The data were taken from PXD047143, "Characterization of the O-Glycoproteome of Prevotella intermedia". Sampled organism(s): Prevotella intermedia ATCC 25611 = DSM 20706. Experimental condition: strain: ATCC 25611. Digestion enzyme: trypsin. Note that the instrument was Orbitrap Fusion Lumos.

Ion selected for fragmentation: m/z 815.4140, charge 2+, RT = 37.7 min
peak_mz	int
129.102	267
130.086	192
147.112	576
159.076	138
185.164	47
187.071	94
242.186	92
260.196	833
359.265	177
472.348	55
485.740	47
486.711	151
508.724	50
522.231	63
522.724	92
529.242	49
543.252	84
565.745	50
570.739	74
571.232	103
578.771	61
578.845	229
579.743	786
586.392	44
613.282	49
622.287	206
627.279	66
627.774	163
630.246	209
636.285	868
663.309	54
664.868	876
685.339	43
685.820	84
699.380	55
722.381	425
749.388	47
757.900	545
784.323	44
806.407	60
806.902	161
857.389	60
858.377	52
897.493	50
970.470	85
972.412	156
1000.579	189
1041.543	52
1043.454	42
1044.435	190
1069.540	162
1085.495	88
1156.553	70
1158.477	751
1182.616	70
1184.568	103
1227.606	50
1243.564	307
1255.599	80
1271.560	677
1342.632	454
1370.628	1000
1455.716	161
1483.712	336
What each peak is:
* 147.112 = y1
* 260.196 = y2
* 359.265 = y3
* 472.348 = y4
* 586.392 = y5
* 1000.579 = y9
* 578.845 = y10++
* 664.868 = y12++
* 722.381 = y13++
* 757.900 = y14++
* 187.071 = b2
* 630.246 = b6
* 784.323 = b8
* 1044.435 = b10
* 522.724 = b10++
* 1158.477 = b11
* 579.743 = b11++
* 1271.560 = b12
* 636.285 = b12++
* 1370.628 = b13
* 685.820 = b13++
* 1483.712 = b14
* 129.102 = y1-H2O
* 130.086 = y1-NH3
* 242.186 = y2-H2O
* 749.388 = y14-NH3++
* 570.739 = b11-H2O++
* 571.232 = b11-NH3++
* 627.279 = b12-H2O++
* 627.774 = b12-NH3++
* 159.076 = a2
* 1243.564 = a12
* 1342.632 = a13
* 1455.716 = a14
* 806.407 = parent-H2O++
* 806.902 = parent-NH3++
* 529.242 = int PGPYN
Proposed peptides:
1. DAN[Deamidated]GDRPGPYNLVIK | 0.99
PTMs: deamidation on N3 | Calculated monoisotopic mass: 1628.8158 Da | Precursor mass error: -1.5 ppm | Explained intensity: 85% | Bonds covered: 11 of 14 | Source protein: ATP synthase subunit a (atpB, A0A2D3L3Z4) | Neutral mass: 1628.813 Da | Order not fixed by the main ion series: G4-D5, P7-G8, P9-Y10